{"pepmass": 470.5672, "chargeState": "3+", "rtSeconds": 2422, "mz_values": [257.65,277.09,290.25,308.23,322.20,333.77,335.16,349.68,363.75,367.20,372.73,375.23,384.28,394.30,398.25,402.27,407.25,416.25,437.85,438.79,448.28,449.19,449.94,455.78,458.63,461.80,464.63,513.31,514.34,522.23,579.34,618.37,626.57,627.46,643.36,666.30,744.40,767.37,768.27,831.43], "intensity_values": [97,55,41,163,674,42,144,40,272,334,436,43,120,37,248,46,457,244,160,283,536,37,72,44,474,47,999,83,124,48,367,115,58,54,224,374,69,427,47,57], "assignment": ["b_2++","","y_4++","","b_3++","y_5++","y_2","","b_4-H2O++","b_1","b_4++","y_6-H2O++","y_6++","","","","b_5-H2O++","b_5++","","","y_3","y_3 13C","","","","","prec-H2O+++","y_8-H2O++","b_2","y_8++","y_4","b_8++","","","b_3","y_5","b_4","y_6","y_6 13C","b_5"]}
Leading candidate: [+229.1629]-HFETSMIC[+57.0215]R
Conf.: 99%
Modified residues: a TMT 6/10/11-plex tag on the N-terminus and carbamidomethylation on C8 | Molecular formula: C57[13C]4H97N16[15N]O17S2 | Calculated mass: 1408.6794 Da | Precursor mass error: +0.2 ppm | Intensity explained: 78% | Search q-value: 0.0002 | Protein: 52 kDa repressor of the inhibitor of the protein kinase (THAP12, O43422) | Position in protein: 61-69 | Taxon: Homo sapiens | Observed mass: 1408.680 Da | Order not shown by the fragments: none

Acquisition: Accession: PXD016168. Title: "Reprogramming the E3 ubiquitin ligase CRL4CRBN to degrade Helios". The material is from Homo sapiens. Conditions of this sample: run type: fraction series; strain: Jurkat; material: cells; health: T-cell acute lymphoblastic leukemia cell line; time: 4 hours; tmt channels: vehicle (DMSO) x3, ALV1 1 µM, ALV2 1 µM; fraction: 24. Protease: trypsin. Acquired on Orbitrap Fusion Lumos with CID. Fragment masses are of low resolution, good to about 0.5 m/z.